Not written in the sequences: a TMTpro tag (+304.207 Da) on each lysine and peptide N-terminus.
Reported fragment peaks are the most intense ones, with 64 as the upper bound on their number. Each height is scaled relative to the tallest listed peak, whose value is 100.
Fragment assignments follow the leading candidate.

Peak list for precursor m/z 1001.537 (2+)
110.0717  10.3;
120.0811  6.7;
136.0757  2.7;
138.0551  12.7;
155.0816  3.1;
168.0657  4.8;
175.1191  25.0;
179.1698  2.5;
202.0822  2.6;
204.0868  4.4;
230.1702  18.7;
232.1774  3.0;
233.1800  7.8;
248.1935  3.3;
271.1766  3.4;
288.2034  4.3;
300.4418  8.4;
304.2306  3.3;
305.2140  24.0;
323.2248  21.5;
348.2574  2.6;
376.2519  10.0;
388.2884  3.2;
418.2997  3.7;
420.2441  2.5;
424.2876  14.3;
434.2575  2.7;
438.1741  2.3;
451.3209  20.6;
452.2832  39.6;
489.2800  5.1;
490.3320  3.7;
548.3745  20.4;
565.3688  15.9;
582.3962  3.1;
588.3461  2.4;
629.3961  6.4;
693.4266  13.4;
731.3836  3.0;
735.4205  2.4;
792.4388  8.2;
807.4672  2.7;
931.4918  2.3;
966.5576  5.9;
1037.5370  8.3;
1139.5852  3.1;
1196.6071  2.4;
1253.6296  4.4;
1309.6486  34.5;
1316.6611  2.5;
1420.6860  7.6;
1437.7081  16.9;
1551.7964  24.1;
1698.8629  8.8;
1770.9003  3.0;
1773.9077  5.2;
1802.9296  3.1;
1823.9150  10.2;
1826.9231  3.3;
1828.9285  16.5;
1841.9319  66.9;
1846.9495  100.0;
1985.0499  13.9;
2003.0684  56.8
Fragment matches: 175.1191 y1 +R, 288.2034 y2 +L, 489.2800 y4 +SN, 588.3461 y5 +V, 735.4205 y6 +F, 792.4388 y7 +G, 1037.5370 y10 +GST, 1309.6486 y14, 1437.7081 y15 +Q, 452.2832 b1 +F, 565.3688 b2 +L, 693.4266 b3 +Q, 807.4672 b5 +GG, 271.1766 y2-NH3, 1420.6860 y15-NH3, 424.2876 a1, 120.0811 imm(F), 305.2140 whole tag
Interpretation: FLQGGGTGSTGFVSNLR, probability 99%
Mods: only the fixed ones
Formula: C82[13C]7H141N23[15N]2O27
Explained intensity: 31%
Cleavages seen: 11 of 16
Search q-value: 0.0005
Residues whose order the peaks leave open: G6-T7, G8-T10, S14-N15

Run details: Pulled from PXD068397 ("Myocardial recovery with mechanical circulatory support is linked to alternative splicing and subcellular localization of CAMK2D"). Derived from Homo sapiens. Digestion was done with trypsin. Mass spectrometer used: Q Exactive HF-X. Charge deconvolution was applied to those fragments whose charge was readable.